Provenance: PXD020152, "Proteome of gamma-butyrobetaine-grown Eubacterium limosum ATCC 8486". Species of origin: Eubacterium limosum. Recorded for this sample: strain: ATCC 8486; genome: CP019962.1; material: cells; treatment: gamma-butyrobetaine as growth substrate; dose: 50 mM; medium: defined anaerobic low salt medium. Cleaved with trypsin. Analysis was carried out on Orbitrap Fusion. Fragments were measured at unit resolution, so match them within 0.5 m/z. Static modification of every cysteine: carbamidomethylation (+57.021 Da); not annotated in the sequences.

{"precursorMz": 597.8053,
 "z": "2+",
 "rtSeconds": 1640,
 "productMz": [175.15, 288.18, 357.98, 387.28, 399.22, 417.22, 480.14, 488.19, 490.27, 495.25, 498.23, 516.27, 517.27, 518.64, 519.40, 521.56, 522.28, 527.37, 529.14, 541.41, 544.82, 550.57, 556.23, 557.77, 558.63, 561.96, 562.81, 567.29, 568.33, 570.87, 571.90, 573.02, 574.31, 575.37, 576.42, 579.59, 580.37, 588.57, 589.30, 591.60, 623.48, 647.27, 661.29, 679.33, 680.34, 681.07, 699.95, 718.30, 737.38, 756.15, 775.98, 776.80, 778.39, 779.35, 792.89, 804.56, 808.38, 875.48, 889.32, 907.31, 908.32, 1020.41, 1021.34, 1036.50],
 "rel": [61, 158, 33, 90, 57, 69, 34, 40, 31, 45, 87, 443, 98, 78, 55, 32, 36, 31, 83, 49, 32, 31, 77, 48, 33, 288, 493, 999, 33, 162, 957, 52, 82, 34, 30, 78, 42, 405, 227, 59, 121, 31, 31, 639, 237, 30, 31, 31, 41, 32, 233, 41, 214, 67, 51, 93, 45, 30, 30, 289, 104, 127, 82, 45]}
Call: ASEEVYEVIR (99%)
Modifications: none
Chemical formula: C52H83N13O19
Monoisotopic mass: 1193.5928 Da
Share of listed intensity explained: 40%
Protein match: 1-(5-phosphoribosyl)-5-amino-4-imidazole-carboxylate carboxylase (B2M23_01615, A0AAC9QRC4)
Residues: 84-93
Measured neutral mass: 1193.596 Da
Residues the ladder does not order: A1-S2
Ion assignments:
175.15 y1
288.18 y2
387.28 y3
399.22 b4-H2O
417.22 b4
488.19 a5
498.23 y4-H2O or b5-H2O
516.27 y4
517.27 y4 M+1
588.57 parent-H2O^2
679.33 y5
680.34 y5 M+1
778.39 y6
779.35 y6 M+1
808.38 b7
889.32 b8-H2O
907.31 b8
908.32 b8 M+1
1020.41 b9
1021.34 b9 M+1
1036.50 y8